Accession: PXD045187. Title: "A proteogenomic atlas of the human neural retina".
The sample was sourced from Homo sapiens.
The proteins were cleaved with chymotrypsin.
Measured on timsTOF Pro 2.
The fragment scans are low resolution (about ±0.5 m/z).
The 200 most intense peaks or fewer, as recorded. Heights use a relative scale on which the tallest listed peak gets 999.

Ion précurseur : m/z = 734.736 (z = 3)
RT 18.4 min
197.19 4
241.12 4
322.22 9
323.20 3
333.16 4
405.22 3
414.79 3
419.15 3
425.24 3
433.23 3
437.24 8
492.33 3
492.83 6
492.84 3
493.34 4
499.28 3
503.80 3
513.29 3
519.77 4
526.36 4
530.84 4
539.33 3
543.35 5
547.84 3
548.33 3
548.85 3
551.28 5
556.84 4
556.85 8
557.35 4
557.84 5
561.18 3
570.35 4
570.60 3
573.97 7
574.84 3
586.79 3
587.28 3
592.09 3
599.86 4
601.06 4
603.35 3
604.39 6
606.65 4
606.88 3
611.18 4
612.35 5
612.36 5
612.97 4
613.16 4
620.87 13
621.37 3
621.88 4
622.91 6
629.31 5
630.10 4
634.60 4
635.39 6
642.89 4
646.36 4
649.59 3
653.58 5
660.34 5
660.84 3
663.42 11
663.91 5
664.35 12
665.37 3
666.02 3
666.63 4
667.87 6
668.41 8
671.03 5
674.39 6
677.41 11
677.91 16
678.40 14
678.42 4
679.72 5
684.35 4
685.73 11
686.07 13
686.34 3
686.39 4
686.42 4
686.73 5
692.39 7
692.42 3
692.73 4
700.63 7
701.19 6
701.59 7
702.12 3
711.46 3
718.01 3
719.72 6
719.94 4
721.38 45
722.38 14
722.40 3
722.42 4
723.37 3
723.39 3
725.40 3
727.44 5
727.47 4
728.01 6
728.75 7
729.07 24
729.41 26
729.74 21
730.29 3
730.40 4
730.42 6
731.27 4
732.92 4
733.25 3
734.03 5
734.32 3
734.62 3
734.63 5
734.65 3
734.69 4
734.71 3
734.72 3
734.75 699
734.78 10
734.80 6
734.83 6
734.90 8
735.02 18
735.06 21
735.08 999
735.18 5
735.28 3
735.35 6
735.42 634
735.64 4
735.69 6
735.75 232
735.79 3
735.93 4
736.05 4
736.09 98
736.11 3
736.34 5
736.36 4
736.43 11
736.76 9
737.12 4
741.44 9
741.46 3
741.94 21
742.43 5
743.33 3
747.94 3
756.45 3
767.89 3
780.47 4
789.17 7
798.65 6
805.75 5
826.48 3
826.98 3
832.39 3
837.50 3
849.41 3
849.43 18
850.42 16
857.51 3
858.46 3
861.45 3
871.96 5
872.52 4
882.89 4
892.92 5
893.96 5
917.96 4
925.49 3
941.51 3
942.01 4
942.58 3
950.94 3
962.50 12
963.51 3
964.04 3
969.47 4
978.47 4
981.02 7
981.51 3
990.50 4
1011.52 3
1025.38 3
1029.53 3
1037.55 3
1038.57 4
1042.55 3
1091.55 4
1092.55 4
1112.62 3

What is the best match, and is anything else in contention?
KIIRTNEKEQLQGLNDRF
Posterior probability: 99%
Close rivals: none

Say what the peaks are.
322.22	y2 +RF
437.24	y3 +D
551.28	y4 +N
664.35	y5 +L
721.38	y6 +G
849.43	y7 +Q
962.50	y8 +L
674.39	y11++ +KEQ
981.02	y16++
612.36	b5
1112.62	b9
556.85	b9++
620.87	b10++ +Q
677.41	b11++ +L
741.44	b12++ +Q
729.07	precursor-H2O+++
665.37	y5 iso1
722.38	y6 iso1
963.51	y8 iso1

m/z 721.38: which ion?
Peak at m/z 721.38, assigned y6: the last 6 residues (GLNDRF), charge 1+.

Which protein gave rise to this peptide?
Alpha-internexin (INA, Q16352), residues 88 to 105.